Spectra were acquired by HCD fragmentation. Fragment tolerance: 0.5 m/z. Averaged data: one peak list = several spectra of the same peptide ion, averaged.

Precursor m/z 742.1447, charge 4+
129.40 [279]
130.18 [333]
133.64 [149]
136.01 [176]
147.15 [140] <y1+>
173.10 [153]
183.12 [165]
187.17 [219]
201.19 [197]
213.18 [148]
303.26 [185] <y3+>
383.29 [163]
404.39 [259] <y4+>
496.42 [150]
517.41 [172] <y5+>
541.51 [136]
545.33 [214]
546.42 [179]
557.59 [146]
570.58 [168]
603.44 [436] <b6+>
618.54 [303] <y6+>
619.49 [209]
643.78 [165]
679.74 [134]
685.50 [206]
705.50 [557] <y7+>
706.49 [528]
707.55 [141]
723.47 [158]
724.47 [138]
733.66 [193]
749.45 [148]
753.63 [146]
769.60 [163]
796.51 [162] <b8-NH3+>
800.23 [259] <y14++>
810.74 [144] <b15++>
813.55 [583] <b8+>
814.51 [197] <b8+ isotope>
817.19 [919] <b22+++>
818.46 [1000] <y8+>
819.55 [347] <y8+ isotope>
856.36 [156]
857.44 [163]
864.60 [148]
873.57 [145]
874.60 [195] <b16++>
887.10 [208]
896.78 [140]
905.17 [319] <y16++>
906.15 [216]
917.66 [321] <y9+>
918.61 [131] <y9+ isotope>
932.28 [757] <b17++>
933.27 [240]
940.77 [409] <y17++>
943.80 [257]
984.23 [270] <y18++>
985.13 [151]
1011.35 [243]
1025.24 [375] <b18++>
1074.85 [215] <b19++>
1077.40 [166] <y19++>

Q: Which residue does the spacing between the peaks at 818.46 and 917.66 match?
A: Measured gap 99.20 versus residue mass 99.07: a match to valine (V).

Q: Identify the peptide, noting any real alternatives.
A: KFNVGGPIWSAPIHDQDWVLSTLTGVK [high, 99%]